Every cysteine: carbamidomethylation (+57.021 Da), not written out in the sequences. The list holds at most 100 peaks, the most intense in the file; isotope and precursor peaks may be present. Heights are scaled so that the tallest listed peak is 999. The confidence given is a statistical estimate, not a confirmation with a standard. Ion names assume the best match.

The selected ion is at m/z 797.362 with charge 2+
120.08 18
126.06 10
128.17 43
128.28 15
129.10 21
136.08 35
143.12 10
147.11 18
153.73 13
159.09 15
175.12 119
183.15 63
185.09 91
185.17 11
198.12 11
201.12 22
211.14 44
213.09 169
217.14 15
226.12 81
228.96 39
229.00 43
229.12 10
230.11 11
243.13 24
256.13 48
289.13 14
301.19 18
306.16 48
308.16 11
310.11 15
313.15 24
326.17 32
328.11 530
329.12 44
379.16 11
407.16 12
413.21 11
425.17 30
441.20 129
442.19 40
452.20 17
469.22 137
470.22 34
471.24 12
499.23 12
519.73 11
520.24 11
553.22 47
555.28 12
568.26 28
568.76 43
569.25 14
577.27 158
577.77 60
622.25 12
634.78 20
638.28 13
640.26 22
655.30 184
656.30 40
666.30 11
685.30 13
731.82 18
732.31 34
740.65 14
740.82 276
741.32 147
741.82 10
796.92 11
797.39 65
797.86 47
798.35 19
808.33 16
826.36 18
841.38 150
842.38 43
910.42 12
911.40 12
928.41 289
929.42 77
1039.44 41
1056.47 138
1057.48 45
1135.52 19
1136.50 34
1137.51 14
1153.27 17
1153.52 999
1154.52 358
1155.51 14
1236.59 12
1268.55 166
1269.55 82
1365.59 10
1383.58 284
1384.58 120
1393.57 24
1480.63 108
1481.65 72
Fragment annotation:
m/z 175.12: y1
m/z 306.16: y2
m/z 469.22: y3
m/z 655.30: y4
m/z 841.38: y5
m/z 928.41: y6
m/z 1056.47: y7
m/z 1153.52: y8
m/z 577.27: y8(2+)
m/z 1268.55: y9
m/z 634.78: y9(2+)
m/z 1383.58: y10
m/z 1480.63: y11
m/z 740.82: y11(2+)
m/z 211.14: b2
m/z 326.17: b3
m/z 441.20: b4
m/z 289.13: y2-NH3
m/z 638.28: y4-NH3
m/z 1039.44: y7-NH3
m/z 1135.52: y8-H2O
m/z 1136.50: y8-NH3
m/z 568.26: y8-H2O(2+)
m/z 568.76: y8-NH3(2+)
m/z 732.31: y11-NH3(2+)
m/z 308.16: b3-H2O
m/z 520.24: b5-H2O
m/z 183.15: a2
m/z 185.09: internal-PD-CO
m/z 198.12: internal-PQ-CO
m/z 213.09: internal-PD
m/z 226.12: internal-PQ
m/z 313.15: internal-PQS
m/z 328.11: internal-PDD
m/z 425.17: internal-PDDP
m/z 499.23: internal-PQSW
m/z 640.26: internal-PDDPQS
m/z 136.08: imm(Y)
m/z 159.09: imm(W)
m/z 329.12: internal-PDD 13C
m/z 470.22: y3 13C
m/z 577.77: y8(2+) 13C
m/z 656.30: y4 13C
m/z 741.32: y11(2+) 13C
m/z 741.82: y11(2+) 13C2
m/z 842.38: y5 13C
m/z 929.42: y6 13C
m/z 1057.48: y7 13C
m/z 1137.51: y8-NH3 13C
m/z 1154.52: y8 13C
m/z 1269.55: y9 13C
m/z 1384.58: y10 13C
m/z 1481.65: y11 13C
Best candidate: IPDDPQSWWYMR
Chance of being right: 99%
Alternative assignments: none found
PTMs: none; Calculated mass: 1592.7082 Da; Intensity explained: 86%; Cleavages seen: 11 of 11; Stretches of unproven order: none

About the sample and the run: Sample details: organism: Metallosphaera javensis; material: whole cells; treatment: none (host monoculture). Protein digestion was performed with trypsin. Precursors were fragmented using HCD; instrument: Orbitrap Exploris 480.